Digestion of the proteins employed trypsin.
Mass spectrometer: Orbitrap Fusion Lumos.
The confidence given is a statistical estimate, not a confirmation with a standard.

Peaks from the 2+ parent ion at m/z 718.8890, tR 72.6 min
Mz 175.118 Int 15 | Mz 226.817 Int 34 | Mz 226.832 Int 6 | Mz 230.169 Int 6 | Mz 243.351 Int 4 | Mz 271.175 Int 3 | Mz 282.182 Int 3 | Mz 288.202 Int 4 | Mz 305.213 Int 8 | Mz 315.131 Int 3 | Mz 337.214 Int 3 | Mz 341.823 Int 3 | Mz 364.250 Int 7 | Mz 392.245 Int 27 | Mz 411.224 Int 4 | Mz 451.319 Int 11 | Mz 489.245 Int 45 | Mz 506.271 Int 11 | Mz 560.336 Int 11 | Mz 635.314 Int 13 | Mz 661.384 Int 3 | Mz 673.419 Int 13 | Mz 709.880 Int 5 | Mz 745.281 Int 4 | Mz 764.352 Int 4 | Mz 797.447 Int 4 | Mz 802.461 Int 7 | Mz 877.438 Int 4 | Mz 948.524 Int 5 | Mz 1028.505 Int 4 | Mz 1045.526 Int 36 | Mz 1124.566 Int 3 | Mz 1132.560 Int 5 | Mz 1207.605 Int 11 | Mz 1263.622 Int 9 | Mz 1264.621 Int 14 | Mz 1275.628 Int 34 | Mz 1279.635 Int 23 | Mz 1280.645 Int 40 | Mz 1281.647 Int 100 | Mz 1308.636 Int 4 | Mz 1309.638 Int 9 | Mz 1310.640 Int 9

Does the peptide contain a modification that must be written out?
Yes, it bears a TMTpro tag on the N-terminus and dioxidation on W7.

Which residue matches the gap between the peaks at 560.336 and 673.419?
The residue mass of leucine or isoleucine (L/I) is 113.084, which matches the gap of 113.083.

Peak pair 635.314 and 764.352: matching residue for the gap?
Spacing 129.038 -> glutamate (E), residue mass 129.043.

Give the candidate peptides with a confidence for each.
(+304.21)-SPAIEEW(+31.99)LR (0.90)

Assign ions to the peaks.
y1 = 175.118, y2-NH3 = 271.175, internal PAI = 282.182, y2 = 288.202, whole tag = 305.213, a1 = 364.250, b1 = 392.245, internal PAIE = 411.224, y3-NH3 = 489.245, y3 = 506.271, b3 = 560.336, y4 = 635.314, b4 = 673.419, precursor-H2O^2 = 709.880, y5 = 764.352, b5 = 802.461, y6 = 877.438, y8-NH3 = 1028.505, y8 = 1045.526